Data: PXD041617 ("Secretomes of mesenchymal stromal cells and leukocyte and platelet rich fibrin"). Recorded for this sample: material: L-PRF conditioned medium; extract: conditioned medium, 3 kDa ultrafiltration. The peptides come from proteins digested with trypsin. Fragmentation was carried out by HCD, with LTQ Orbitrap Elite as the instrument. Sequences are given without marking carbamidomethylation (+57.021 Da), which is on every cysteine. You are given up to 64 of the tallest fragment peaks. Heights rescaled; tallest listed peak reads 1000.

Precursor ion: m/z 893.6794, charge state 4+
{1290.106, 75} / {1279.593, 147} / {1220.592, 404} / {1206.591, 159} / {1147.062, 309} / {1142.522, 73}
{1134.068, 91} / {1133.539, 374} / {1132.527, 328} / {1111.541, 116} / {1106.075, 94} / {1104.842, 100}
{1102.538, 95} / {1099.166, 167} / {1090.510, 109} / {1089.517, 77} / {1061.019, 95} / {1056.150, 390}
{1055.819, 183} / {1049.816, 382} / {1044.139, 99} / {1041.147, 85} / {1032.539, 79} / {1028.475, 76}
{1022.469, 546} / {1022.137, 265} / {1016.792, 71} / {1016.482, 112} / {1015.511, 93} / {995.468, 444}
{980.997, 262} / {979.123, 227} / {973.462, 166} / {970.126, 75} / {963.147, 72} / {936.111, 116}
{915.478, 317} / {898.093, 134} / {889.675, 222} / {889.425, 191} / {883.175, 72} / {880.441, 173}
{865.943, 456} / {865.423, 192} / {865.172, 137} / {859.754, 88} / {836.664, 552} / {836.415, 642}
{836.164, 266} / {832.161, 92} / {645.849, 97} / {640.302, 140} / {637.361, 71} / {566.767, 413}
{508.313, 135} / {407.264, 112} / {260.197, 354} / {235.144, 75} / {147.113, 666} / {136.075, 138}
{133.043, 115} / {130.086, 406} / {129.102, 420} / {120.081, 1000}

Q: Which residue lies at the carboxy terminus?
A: Residue: lysine (K).

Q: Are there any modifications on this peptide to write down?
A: No modification to report.

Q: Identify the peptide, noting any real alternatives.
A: DDNPNLPRLVRPEVDVMCTAFHDNEETFLK
Certainty: high

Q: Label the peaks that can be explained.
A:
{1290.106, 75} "unassigned" / {1279.593, 147} "y_10" / {1220.592, 404} "b_21²⁺" / {1206.591, 159} "unassigned" / {1147.062, 309} "b_20²⁺" / {1142.522, 73} "b_29³⁺"
{1134.068, 91} "unassigned" / {1133.539, 374} "y_9 M+1" / {1132.527, 328} "y_9" / {1111.541, 116} "b_19²⁺" / {1106.075, 94} "unassigned" / {1104.842, 100} "b_28³⁺"
{1102.538, 95} "b_19-H2O²⁺" / {1099.166, 167} "unassigned" / {1090.510, 109} "unassigned" / {1089.517, 77} "unassigned" / {1061.019, 95} "b_18²⁺" / {1056.150, 390} "b_27³⁺ M+1"
{1055.819, 183} "b_27³⁺" / {1049.816, 382} "unassigned" / {1044.139, 99} "unassigned" / {1041.147, 85} "unassigned" / {1032.539, 79} "unassigned" / {1028.475, 76} "unassigned"
{1022.469, 546} "b_26³⁺ M+1" / {1022.137, 265} "b_26³⁺" / {1016.792, 71} "unassigned" / {1016.482, 112} "unassigned" / {1015.511, 93} "unassigned" / {995.468, 444} "y_8"
{980.997, 262} "b_17²⁺" / {979.123, 227} "b_25³⁺" / {973.462, 166} "unassigned" / {970.126, 75} "unassigned" / {963.147, 72} "unassigned" / {936.111, 116} "b_24³⁺"
{915.478, 317} "b_16²⁺" / {898.093, 134} "b_23³⁺" / {889.675, 222} "p-NH3⁴⁺ M+1" / {889.425, 191} "p-NH3⁴⁺" / {883.175, 72} "unassigned" / {880.441, 173} "y_7"
{865.943, 456} "b_15²⁺" / {865.423, 192} "unassigned" / {865.172, 137} "unassigned" / {859.754, 88} "b_22³⁺" / {836.664, 552} "y_28⁴⁺ M+2" / {836.415, 642} "y_28⁴⁺ M+1"
{836.164, 266} "y_28⁴⁺" / {832.161, 92} "unassigned" / {645.849, 97} "b_11²⁺" / {640.302, 140} "y_10²⁺" / {637.361, 71} "y_5" / {566.767, 413} "y_9²⁺"
{508.313, 135} "y_4" / {407.264, 112} "y_3" / {260.197, 354} "y_2" / {235.144, 75} "unassigned" / {147.113, 666} "y_1" / {136.075, 138} "unassigned"
{133.043, 115} "imm C(cam)" / {130.086, 406} "y_1-NH3" / {129.102, 420} "y_1-H2O" / {120.081, 1000} "imm F"